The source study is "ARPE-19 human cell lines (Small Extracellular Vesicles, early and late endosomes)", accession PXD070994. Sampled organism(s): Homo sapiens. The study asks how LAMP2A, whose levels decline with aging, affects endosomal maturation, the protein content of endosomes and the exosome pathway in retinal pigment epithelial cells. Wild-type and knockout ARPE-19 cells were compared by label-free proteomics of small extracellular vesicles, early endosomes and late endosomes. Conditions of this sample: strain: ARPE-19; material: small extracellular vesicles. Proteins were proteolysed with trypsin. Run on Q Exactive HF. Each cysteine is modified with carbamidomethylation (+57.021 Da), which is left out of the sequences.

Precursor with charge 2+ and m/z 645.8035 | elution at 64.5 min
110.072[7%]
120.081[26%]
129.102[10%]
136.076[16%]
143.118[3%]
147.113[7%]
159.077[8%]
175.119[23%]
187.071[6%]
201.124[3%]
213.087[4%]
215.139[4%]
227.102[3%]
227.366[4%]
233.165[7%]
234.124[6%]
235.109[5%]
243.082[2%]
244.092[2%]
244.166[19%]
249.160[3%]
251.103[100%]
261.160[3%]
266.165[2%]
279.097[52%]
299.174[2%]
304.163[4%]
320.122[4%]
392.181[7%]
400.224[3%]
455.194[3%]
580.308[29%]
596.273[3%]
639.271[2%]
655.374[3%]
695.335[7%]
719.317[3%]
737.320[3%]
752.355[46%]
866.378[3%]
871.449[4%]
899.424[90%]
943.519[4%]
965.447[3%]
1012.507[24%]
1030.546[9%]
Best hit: DYIFGN(deam)YIER [99%]
Precursor error: -0.3 ppm
Cleavages seen: 7 of 9
Species: Homo sapiens
Order not shown by the fragments: D1-Y2, Y7-I8
Peak labels: 251.103 is a2+; 899.424 is y7+; 279.097 is b2+; 752.355 is y6+; 580.308 is y4+; 120.081 is imm F; 1012.507 is y8+; 175.119 is y1+; 136.076 is imm Y; 392.181 is b3+; 695.335 is y5+; 233.165 is internal IF-CO; 304.163 is y2+; 320.122 is internal FGN(deam); 261.160 is internal IF; 596.273 is b5+